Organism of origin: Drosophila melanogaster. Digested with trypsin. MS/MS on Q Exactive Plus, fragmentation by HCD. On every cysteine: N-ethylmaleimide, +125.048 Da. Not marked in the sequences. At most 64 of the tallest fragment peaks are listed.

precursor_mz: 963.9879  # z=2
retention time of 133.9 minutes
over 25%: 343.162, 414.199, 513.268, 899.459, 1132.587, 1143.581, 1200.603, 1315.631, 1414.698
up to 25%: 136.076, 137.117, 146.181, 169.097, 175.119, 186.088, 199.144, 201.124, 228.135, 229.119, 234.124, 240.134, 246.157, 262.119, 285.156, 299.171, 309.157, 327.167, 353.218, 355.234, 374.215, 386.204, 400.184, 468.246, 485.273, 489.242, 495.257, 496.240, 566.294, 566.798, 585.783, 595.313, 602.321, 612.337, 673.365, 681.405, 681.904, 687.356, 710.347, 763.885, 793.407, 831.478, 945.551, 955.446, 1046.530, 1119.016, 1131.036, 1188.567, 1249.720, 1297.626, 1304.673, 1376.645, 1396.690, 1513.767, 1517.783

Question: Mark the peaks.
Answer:
- 175.12: y1
- 246.16: y2
- 374.22: y3
- 489.24: y4
- 602.32: y5
- 673.37: y6
- 899.46: y8
- 1046.53: y9
- 1143.58: y10
- 1200.60: y11
- 1315.63: y12
- 1414.70: y13
- 1513.77: y14
- 229.12: b2
- 343.16: b3
- 414.20: b4
- 513.27: b5
- 612.34: b6
- 1297.63: y12-H2O
- 1396.69: y13-H2O
- 495.26: b5-H2O
- 496.24: b5-NH3
- 595.31: b6-NH3
- 201.12: a2
- 386.20: a4
- 485.27: a5
- 186.09: int(NA)
- 199.14: int(VV)
- 228.14: int(LN)
- 285.16: int(NAV)
- 299.17: int(LNA)

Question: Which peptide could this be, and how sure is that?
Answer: DLNAVVDGPFPEALDQAR, 99%